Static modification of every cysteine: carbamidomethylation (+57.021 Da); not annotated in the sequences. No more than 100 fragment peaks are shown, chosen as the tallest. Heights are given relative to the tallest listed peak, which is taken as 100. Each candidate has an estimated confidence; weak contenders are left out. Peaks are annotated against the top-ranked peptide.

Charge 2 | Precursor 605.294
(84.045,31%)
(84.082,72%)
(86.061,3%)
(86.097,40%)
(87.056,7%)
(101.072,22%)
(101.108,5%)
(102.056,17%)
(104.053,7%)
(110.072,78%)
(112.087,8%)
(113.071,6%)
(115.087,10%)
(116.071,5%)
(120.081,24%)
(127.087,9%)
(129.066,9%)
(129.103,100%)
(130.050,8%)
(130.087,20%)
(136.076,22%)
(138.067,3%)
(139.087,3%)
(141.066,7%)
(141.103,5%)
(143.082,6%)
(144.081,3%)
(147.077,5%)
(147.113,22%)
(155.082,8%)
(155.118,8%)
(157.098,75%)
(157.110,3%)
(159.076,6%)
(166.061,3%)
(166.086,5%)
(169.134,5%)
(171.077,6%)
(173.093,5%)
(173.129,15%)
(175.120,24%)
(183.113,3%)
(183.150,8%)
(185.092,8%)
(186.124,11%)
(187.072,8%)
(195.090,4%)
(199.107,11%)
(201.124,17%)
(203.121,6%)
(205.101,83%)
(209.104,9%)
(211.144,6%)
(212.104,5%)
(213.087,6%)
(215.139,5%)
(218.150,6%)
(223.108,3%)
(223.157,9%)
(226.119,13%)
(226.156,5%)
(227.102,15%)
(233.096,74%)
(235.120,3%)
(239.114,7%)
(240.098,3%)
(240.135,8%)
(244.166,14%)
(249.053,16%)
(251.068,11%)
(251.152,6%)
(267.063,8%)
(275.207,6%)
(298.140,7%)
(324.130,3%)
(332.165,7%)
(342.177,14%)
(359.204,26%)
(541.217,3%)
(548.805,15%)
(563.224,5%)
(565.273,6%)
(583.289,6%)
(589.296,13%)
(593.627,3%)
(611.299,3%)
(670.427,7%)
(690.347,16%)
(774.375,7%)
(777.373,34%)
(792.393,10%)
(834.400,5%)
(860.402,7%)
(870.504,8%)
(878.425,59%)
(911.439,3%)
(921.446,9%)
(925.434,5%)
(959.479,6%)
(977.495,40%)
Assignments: {"y1": 175.120, "y3": 359.204, "y5": 589.296, "y6": 690.347, "y7": 777.373, "y8": 878.425, "y9": 977.495, "b2": 233.096, "b3": 332.165, "y1-H2O": 157.110, "y3-NH3": 342.177, "y9-H2O": 959.479, "a2": 205.101, "immonium E-H2O": 84.045, "immonium E": 102.056, "immonium M": 104.053, "immonium R-NH3": 112.087}
Call: TMVTSTTEPSR
Match confidence: 0.99
Other candidates: none
Molecular formula: C48H84N14O20S | Theoretical neutral mass: 1208.5707 Da | Source protein: Glucosidase 2 subunit beta (PRKCSH, P14314) | Species: Homo sapiens | Measured neutral mass: 1208.573 Da

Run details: Source species: Homo sapiens. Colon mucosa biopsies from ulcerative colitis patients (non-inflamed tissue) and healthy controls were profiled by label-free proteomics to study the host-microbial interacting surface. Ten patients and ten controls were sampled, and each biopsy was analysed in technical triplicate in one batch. Sample conditions: material: colon mucosa biopsy (sigmoid); clinical group: healthy control; method: nanoLC C18, Q Exactive Plus, positive DDA, label-free. Which fragmentation method? HCD.